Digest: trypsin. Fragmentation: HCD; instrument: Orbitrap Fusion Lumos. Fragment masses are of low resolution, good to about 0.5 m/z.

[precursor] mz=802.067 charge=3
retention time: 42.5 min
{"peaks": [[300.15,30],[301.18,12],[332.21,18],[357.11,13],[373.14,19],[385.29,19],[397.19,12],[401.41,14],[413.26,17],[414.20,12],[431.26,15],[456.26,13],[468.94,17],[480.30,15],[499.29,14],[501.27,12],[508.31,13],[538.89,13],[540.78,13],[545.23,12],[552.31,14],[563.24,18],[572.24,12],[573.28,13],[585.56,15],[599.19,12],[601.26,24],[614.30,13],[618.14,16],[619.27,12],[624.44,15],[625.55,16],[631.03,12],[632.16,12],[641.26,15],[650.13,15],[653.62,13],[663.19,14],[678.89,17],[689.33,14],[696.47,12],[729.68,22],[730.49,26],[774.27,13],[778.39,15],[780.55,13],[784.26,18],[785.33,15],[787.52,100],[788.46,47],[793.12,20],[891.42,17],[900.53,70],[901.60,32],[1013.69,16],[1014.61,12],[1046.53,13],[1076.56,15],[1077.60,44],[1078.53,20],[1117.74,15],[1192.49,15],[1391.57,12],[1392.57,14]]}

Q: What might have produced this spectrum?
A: ASLEDFDIGDEAQIIGEGLVNAK
ID confidence: high, 99%
Alternatives: none

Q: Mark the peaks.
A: 332.21 y3 +NAK | 431.26 y4 +V | 601.26 y6 +GL | 730.49 y7 +E | 787.52 y8 +G | 900.53 y9 +I | 1013.69 y10 +I | 778.39 b7 | 891.42 b8 +I | 1192.49 b11 +GDE | 1391.57 b13 +AQ | 696.47 b13++ | 413.26 y4-H2O | 788.46 y8 isotope | 901.60 y9 isotope | 1014.61 y10 isotope

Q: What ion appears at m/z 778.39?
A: m/z 778.39 is labelled b7, which refers to the first 7 residues (ASLEDFD), charge 1+.

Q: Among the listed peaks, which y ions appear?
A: y3, y4, y6, y7, y8, y9 and y10.

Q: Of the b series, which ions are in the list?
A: b7, b8, b11 and b13.